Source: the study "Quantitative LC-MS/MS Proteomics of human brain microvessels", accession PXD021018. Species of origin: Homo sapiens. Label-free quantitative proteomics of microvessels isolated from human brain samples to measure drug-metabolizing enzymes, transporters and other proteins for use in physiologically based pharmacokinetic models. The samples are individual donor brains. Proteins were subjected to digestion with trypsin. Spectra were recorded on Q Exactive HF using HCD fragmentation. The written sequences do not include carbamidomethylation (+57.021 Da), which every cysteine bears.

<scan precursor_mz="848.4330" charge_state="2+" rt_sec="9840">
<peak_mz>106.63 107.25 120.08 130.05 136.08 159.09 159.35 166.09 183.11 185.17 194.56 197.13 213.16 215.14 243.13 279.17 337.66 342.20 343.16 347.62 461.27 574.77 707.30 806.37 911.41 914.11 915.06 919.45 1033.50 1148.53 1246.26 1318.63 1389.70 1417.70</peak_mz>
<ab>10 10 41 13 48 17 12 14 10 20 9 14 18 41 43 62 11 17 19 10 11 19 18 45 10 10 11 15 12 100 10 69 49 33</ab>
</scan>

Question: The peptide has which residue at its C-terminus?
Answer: Phenylalanine (F)

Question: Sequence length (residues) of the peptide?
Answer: Residues: 14.

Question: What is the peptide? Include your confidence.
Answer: EREEYVLNDIGVIF
Estimated probability: 99%

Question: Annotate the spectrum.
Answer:
| m/z | ion |
|---|---|
| 1148.53 | b9 |
| 1318.63 | b11 |
| 279.17 | y2 |
| 1389.70 | a12 |
| 136.08 | immonium Y |
| 806.37 | b6 |
| 120.08 | immonium F |
| 1417.70 | b12 |
| 185.17 | int VL-CO |
| 574.77 | b9 2+ |
| 343.16 | int LND |
| 213.16 | int VL |
| 707.30 | b5 |
| 919.45 | b7 |
| 166.09 | y1 |
| 1033.50 | b8 |